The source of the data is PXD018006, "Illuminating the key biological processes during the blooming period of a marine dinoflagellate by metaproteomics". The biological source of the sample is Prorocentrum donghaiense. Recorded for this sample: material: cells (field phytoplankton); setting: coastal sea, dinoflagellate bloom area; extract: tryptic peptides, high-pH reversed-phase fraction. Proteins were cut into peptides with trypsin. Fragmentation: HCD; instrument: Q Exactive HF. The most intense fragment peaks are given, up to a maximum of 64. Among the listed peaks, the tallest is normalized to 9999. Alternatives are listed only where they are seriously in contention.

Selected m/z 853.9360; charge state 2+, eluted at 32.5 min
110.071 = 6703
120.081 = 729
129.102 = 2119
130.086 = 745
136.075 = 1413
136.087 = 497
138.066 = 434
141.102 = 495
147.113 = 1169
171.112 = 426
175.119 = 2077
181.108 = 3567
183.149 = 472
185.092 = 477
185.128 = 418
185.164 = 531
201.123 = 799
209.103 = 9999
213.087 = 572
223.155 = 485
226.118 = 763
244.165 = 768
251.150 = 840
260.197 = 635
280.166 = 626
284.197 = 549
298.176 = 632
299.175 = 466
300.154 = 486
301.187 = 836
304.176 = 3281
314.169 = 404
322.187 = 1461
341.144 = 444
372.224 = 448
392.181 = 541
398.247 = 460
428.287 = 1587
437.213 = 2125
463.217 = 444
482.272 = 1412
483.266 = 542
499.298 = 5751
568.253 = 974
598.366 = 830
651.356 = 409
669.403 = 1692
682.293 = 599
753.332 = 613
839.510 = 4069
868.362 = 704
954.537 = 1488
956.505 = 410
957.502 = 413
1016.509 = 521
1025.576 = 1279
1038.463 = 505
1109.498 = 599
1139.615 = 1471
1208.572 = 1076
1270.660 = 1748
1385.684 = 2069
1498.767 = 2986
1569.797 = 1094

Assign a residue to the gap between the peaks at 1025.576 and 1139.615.
The gap comes to 114.039. The residue that fits is asparagine (N), residue mass 114.043.

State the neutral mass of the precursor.
Subtract 1.00728 from the m/z and multiply the result by 2: 1705.857 Da.

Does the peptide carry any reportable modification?
Negative.

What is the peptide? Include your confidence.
{"HALDMNADGIAVPQVR": "confident, 99%"}

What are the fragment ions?
y1 at 175.119, y4 at 499.298, y5 at 598.366, y6 at 669.403, y8 at 839.510, y9 at 954.537, y10 at 1025.576, y11 at 1139.615, y12 at 1270.660, y13 at 1385.684, y14 at 1498.767, y15 at 1569.797, b2 at 209.103, b3 at 322.187, b4 at 437.213, b5 at 568.253, b6 at 682.293, b7 at 753.332, b8 at 868.362, b10 at 1038.463, b11 at 1109.498, b12 at 1208.572, y4-NH3 at 482.272, b3-H2O at 304.176, a2 at 181.108, internal-GI at 171.112, internal-AL at 185.128, internal-PQ at 226.118, internal-IAV at 284.197, internal-ALD at 300.154, Imm-H at 110.071

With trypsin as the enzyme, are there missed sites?
None.

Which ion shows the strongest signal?
m/z 209.103 = b2; the first 2 residues (HA), charge 1+.

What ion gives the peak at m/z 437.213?
It is b4 at m/z 437.213: the first 4 residues (HALD), charge 1+.